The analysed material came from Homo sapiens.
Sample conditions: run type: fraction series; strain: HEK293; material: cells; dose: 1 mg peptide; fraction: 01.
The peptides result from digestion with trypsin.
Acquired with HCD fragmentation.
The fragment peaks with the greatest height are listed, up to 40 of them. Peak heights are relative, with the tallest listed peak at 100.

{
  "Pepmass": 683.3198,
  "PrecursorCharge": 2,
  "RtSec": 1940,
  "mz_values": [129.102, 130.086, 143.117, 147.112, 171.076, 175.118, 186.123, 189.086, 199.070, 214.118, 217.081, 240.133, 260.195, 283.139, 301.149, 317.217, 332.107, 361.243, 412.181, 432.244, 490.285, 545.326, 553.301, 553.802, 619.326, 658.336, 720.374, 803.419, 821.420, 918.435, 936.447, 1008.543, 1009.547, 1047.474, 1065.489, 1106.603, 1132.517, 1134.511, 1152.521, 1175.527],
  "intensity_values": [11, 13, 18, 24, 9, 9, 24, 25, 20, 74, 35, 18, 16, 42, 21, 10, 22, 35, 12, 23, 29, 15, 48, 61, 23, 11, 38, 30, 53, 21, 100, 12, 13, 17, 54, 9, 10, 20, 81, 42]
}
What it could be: {"(+43.01)-GLSEDTTEETLK": "very high, 99%"}
PTMs: carbamylation on the N-terminus; Molecular formula: C55H92N14O26; Monoisotopic mass: 1364.6307 Da; Precursor error: -4.2 ppm; Intensity explained: 70%; Bond coverage: 10 of 11; Taxon: Homo sapiens; Observed mass: 1364.625 Da; Stretches of unproven order: G1-L2
Explained peaks:
m/z 129.102: y1-H2O
m/z 130.086: y1-NH3
m/z 147.112: y1
m/z 186.123: a2
m/z 189.086: int SE-CO
m/z 199.070: int SE-H2O
m/z 214.118: b2
m/z 217.081: int SE
m/z 260.195: y2
m/z 283.139: b3-H2O
m/z 301.149: b3
m/z 332.107: int SED
m/z 361.243: y3
m/z 412.181: b4-H2O
m/z 490.285: y4
m/z 619.326: y5
m/z 720.374: y6
m/z 821.420: y7
m/z 918.435: y8-H2O
m/z 936.447: y8
m/z 1047.474: y9-H2O
m/z 1065.489: y9
m/z 1134.511: y10-H2O
m/z 1152.521: y10